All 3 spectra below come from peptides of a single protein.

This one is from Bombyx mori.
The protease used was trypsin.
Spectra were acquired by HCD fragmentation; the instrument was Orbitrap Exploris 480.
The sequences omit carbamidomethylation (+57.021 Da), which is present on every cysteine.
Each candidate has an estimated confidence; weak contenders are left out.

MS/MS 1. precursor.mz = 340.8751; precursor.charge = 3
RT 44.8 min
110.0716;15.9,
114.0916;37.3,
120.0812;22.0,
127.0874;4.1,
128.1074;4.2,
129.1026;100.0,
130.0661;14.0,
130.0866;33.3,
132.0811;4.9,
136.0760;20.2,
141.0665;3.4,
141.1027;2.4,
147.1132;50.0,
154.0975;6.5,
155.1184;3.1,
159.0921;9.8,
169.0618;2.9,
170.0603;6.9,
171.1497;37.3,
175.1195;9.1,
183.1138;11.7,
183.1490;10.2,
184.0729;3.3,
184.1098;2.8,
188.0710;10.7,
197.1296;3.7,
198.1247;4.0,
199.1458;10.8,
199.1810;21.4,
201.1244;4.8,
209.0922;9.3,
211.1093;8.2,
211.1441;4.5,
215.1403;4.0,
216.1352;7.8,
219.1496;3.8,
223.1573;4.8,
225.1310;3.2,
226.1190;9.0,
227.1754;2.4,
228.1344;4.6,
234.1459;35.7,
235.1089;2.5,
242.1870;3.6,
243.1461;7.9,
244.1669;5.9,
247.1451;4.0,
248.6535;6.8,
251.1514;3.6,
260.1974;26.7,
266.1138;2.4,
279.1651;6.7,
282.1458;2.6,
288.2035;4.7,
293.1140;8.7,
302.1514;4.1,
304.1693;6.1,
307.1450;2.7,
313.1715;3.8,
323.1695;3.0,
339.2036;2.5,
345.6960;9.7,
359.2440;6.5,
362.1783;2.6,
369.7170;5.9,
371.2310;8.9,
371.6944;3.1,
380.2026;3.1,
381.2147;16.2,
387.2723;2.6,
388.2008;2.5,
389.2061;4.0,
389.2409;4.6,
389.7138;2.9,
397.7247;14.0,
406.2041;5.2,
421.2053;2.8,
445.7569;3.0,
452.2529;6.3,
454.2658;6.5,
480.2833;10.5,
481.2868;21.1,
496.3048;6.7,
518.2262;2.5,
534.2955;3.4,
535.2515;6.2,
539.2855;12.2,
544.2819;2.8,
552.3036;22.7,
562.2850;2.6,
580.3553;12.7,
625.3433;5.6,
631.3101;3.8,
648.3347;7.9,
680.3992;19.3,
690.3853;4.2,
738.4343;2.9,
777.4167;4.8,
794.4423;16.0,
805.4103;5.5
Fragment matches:
  129.1026 y1-H2O
  130.0866 y1-NH3
  136.0760 immonium Y
  147.1132 y1
  199.1810 a2
  227.1754 b2
  242.1870 y2-H2O
  260.1974 y2
  371.2310 y3-H2O
  381.2147 b6(2+)
  389.2409 y3
  397.7247 y6(2+)
  445.7569 y7-NH3(2+)
  454.2658 y7(2+)
  534.2955 y4-H2O
  535.2515 int. NKYE
  552.3036 y4
  680.3992 y5
  777.4167 y6-NH3
  794.4423 y6
Matches:
1. LLNKYELK	0.99

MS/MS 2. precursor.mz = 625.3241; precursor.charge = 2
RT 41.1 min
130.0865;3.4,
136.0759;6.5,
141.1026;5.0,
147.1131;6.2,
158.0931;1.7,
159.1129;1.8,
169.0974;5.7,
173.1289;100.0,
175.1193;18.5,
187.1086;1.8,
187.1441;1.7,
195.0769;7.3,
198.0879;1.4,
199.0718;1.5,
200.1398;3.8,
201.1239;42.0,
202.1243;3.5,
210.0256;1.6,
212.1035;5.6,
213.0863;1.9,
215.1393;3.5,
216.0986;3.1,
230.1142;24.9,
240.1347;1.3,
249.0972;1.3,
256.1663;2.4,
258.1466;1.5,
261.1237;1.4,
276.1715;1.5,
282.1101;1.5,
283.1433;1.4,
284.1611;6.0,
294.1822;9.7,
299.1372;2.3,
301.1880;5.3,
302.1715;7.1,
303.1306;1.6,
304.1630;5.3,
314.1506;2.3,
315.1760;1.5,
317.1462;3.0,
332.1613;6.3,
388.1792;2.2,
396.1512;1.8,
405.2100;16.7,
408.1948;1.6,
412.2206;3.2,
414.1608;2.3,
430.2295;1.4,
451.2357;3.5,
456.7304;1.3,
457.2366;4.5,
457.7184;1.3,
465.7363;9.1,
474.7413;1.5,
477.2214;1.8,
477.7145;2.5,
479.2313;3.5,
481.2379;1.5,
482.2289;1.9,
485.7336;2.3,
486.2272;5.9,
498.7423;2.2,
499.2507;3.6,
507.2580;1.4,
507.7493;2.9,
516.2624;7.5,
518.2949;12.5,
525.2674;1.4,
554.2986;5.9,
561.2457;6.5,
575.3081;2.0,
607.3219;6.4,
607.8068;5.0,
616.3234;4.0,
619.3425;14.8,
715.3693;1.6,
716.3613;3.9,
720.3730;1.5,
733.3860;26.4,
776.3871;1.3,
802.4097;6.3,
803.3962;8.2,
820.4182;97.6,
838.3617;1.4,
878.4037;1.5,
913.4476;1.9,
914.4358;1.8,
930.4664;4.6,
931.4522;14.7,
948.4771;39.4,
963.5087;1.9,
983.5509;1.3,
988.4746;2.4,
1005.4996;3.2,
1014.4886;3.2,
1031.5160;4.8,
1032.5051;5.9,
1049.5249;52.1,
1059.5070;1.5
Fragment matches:
  158.0931 y1-NH3
  173.1289 a2
  175.1193 y1
  187.1441 int. LT-CO
  198.0879 int. QS-H2O
  201.1239 b2
  212.1035 int. TQ-H2O
  215.1393 int. LT
  216.0986 int. QS
  230.1142 int. TQ
  284.1611 b3-H2O
  299.1372 int. TQS-H2O
  302.1715 b3
  303.1306 int. SNT
  304.1630 y2
  317.1462 int. TQS
  388.1792 y3-NH3
  405.2100 y3
  412.2206 b4-H2O
  430.2295 b4
  465.7363 y8-H2O(2+)
  474.7413 y8(2+)
  499.2507 b5-H2O
  516.2624 y9-H2O(2+)
  518.2949 y4
  525.2674 y9(2+)
  616.3234 prec-H2O(2+)
  619.3425 y5
  715.3693 y6-H2O
  716.3613 y6-NH3
  733.3860 y6
  802.4097 y7-H2O
  803.3962 y7-NH3
  820.4182 y7
  930.4664 y8-H2O
  931.4522 y8-NH3
  948.4771 y8
  1031.5160 y9-H2O
  1032.5051 y9-NH3
  1049.5249 y9
Matches:
1. SLTQSNTLTER	0.99

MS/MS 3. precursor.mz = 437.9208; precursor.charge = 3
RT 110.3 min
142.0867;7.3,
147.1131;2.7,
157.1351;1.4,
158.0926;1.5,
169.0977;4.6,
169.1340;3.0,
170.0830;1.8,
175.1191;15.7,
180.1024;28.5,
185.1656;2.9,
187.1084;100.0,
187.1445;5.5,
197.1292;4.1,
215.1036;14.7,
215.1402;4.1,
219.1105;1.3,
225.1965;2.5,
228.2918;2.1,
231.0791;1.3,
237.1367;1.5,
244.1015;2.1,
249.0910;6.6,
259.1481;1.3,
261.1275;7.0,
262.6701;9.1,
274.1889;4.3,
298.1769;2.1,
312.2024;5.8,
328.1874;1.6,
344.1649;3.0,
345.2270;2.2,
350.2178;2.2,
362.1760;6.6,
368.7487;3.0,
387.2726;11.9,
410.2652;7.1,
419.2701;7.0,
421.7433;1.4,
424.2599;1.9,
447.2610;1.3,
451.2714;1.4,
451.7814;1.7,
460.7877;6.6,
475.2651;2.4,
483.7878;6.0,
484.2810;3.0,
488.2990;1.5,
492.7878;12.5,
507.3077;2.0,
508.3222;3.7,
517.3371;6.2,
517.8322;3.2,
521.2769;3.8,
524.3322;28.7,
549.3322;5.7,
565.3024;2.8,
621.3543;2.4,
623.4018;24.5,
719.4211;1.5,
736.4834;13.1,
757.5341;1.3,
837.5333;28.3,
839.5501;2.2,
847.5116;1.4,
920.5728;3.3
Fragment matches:
  158.0926 y1-NH3
  175.1191 y1
  187.1084 a2
  187.1445 int. TL-CO
  197.1292 int. TL-H2O
  215.1036 b2
  215.1402 int. TL
  231.0791 int. M(ox)T-H2O
  237.1367 int. VH
  249.0910 int. M(ox)T
  261.1275 int. LM(ox)
  262.6701 y4(2+)
  274.1889 y2
  312.2024 y5(2+)
  328.1874 b3
  344.1649 int. LM(ox)T-H2O
  350.2178 int. LVH
  362.1760 int. LM(ox)T
  368.7487 y6(2+)
  387.2726 y3
  410.2652 y7-H2O(2+)
  419.2701 y7(2+)
  451.2714 int. TLVH
  460.7877 y8-CH4SO(2+)
  483.7878 y8-H2O(2+)
  492.7878 y8(2+)
  507.3077 y4-NH3
  524.3322 y4
  549.3322 y9(2+)
  623.4018 y5
  736.4834 y6
  837.5333 y7
  920.5728 y8-CH4SO
Matches:
1. DVLM(ox)TLVHLVR	0.99

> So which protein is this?
Uncharacterized protein (A0A8R1WKH8).

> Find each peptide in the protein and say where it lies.
DVLMTLVHLVR (33-43), LLNKYELK (207-214), SLTQSNTLTER (328-338).

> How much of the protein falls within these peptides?
5% of the protein: 30 of 549 residues.